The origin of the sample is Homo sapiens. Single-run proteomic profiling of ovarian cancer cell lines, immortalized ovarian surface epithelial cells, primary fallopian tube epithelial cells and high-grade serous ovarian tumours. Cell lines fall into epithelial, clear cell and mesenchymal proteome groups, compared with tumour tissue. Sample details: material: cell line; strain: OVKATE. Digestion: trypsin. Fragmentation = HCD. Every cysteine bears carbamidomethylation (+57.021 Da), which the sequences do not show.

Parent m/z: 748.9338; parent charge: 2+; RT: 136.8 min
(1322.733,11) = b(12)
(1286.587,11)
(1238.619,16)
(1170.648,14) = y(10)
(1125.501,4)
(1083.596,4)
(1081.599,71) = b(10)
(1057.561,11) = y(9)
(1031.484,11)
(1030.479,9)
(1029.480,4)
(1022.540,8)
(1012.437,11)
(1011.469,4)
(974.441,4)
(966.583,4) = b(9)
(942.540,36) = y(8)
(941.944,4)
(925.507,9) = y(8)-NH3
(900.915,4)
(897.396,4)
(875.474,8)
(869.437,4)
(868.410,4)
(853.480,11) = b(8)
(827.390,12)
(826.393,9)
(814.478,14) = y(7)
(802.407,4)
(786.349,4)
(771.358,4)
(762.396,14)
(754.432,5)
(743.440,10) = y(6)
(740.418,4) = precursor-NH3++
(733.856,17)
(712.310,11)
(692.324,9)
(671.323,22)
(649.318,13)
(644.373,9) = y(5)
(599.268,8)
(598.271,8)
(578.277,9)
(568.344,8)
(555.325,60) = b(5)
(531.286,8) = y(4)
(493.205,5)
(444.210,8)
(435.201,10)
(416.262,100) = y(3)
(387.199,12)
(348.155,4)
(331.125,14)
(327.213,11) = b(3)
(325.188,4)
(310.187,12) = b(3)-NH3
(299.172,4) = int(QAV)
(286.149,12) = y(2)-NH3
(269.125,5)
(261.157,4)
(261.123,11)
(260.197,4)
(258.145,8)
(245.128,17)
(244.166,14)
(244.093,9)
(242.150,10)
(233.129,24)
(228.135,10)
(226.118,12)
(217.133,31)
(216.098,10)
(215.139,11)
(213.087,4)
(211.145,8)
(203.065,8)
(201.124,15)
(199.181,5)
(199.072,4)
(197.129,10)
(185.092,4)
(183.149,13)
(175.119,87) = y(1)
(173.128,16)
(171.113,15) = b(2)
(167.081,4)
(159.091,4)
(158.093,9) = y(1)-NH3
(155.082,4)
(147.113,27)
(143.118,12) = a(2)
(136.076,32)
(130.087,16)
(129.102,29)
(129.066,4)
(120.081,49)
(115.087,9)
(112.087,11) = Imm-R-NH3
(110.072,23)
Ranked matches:
- LGRLDQAVLDLQR, probability 0.99
Mods: none
Formula: C64H113N21O20
Backbone bonds with an ion: 10 of 12
Protein: Protein unc-45 homolog A (UNC45A, Q9H3U1)
Organism: Homo sapiens
Precursor neutral mass: 1495.853 Da
Stretches of unproven order: L1-G2, L11-Q12
Another precursor seems to contribute: SDQLQQAVQSQGFINYCQK (3+, m/z 748.02): y(1) 147.11, b(2) 203.07, b(3) 331.13, y(3) 435.20, b(4) 444.21, y(5) 712.31, b(7) 771.36, y(8) 1029.48